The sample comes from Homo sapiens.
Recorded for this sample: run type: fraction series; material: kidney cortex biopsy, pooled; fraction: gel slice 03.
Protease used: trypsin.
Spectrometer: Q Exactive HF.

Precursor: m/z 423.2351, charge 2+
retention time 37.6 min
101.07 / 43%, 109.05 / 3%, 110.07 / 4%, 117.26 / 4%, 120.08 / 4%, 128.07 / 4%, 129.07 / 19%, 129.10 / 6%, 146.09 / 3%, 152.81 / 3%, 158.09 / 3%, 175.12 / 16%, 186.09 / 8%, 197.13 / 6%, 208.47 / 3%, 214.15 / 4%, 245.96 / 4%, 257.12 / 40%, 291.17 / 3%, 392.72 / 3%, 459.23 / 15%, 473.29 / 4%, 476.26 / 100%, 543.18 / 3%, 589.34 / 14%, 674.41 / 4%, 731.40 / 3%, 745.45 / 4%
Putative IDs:
- AGQIPGFR, 95%
Molecular formula: C38H60N12O10
Monoisotopic mass: 844.4555 Da
Explained intensity: 79%
Observed mass: 844.456 Da
Fragment annotation:
101.07 / 43% = a2, 109.05 / 3% = ?, 110.07 / 4% = ?, 117.26 / 4% = ?, 120.08 / 4% = immonium F, 128.07 / 4% = ?, 129.07 / 19% = b2, 129.10 / 6% = ?, 146.09 / 3% = ?, 152.81 / 3% = ?, 158.09 / 3% = y1-NH3, 175.12 / 16% = y1, 186.09 / 8% = GQ internal, 197.13 / 6% = ?, 208.47 / 3% = ?, 214.15 / 4% = ?, 245.96 / 4% = ?, 257.12 / 40% = b3, 291.17 / 3% = ?, 392.72 / 3% = ?, 459.23 / 15% = y4-NH3, 473.29 / 4% = ?, 476.26 / 100% = y4, 543.18 / 3% = ?, 589.34 / 14% = y5, 674.41 / 4% = ?, 731.40 / 3% = ?, 745.45 / 4% = ?